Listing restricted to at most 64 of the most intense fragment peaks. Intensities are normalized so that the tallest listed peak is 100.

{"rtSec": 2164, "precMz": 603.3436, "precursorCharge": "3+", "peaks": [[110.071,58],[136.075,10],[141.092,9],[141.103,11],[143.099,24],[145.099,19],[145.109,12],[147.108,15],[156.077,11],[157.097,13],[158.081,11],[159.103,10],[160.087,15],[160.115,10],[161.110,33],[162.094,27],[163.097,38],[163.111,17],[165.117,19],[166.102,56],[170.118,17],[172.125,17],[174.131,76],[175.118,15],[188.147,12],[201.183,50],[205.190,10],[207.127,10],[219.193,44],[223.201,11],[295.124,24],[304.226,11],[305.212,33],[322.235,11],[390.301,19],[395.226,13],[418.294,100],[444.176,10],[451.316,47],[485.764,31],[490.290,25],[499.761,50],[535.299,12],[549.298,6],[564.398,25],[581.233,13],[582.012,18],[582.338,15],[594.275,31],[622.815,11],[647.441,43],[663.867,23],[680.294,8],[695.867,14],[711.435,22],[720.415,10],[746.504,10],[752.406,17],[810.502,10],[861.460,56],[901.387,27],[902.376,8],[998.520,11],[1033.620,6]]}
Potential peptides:
#1 [iTRAQ8plex]-LPSGSDHVM[Oxidation]LK[iTRAQ8plex] (confidence 0.99)
Mods: an iTRAQ 8-plex tag on the N-terminus, oxidation on M9 and an iTRAQ 8-plex tag on K11
Molecular formula: C65[13C]14H134N20[15N]2O23S
Calculated monoisotopic mass: 1807.0123 Da
Precursor mass error: -1.9 ppm
Cleavages seen: 6 of 10
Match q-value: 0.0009
Protein match: Neural cell adhesion molecule 1 (NCAM1, P31836)
Protein positions: 660-670
Species: Bos taurus
Neutral mass: 1807.009 Da
Order not fixed by the main ion series: P2-D6
Annotation: imm H (110.07), intact tag (305.21), a1 (390.30), b1 (418.29), y1 (451.32), b7++ (499.76), b8++ (549.30), y2 (564.40), internal-PSGSDH (581.23), p-CH4SO+++ (582.01), b9++ (622.82), y3-CH4SO (647.44), y10-CH4SO++ (663.87), y10++ (695.87), y3 (711.44), y4-CH4SO (746.50), y4 (810.50), b6 (861.46), b7 (998.52)

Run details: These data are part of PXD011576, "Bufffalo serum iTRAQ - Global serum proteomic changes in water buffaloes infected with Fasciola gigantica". Organism: Bos taurus. Digest: trypsin. Acquired on LTQ Orbitrap with HCD.